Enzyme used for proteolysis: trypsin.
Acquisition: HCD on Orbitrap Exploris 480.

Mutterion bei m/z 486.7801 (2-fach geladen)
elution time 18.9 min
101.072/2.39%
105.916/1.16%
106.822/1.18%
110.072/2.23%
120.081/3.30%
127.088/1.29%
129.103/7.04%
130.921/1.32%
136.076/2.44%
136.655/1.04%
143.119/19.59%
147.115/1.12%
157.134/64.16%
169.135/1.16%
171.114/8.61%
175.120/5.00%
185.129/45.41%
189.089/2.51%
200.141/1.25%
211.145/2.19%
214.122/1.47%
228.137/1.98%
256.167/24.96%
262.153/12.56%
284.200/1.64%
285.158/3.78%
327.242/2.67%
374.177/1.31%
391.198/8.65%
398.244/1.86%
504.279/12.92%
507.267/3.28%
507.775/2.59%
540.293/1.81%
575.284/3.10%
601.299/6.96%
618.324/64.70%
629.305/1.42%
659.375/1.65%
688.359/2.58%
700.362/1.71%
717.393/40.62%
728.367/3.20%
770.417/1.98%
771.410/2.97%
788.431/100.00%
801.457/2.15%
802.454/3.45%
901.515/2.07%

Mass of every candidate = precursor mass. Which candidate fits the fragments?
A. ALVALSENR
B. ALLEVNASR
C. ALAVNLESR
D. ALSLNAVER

C
Ion types: b and y; matched: 6 for A, 5 for B, 10 for C and 4 for D.

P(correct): 0.99
Peak annotations: 788.431: y7 | 618.324: y5 | 157.134: a2 | 185.129: b2 | 717.393: y6 | 256.167: b3 | 143.119: int AV-CO | 504.279: y4 | 262.153: y2 | 391.198: y3 | 171.114: int AV | 601.299: y5-NH3 | 175.120: y1 | 285.158: int AVN | 771.410: y7-NH3 | 901.515: y8 | 228.137: int NL | 770.417: y7-H2O | 398.244: int LAVN | 700.362: y6-NH3 | 284.200: int LAV | 200.141: int NL-CO